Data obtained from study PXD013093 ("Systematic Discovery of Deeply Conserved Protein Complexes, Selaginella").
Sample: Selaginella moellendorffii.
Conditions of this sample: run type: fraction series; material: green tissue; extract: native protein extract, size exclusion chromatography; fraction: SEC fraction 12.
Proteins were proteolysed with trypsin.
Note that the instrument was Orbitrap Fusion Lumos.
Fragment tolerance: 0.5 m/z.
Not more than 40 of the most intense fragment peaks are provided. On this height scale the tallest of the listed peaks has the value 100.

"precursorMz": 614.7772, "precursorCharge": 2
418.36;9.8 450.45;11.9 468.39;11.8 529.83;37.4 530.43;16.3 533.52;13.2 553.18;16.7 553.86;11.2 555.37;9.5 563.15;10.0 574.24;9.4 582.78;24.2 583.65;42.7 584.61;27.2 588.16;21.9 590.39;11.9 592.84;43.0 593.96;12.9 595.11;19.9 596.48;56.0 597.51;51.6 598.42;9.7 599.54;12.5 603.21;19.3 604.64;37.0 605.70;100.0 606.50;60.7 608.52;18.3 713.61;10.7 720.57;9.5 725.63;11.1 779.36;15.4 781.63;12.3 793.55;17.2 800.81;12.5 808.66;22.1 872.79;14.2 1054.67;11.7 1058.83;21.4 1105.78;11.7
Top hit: AVDAM[+15.9949]QM[+15.9949]FQR
Conf.: confident
PTMs: oxidation on M5 and oxidation on M7
Formula: C50H81N15O17S2
Monoisotopic mass: 1227.5376 Da
Precursor mass error: +1.8 ppm
Explained intensity: 25%
Bonds covered: 5 of 9
Fragment matches: y3 +FQR 450.45, y5 +QM[+15.9949] 725.63, y6 +M[+15.9949] 872.79, y8 +DA 1058.83, y8++ 529.83, b7 779.36, b9 +FQ 1054.67, precursor-H2O++ 605.70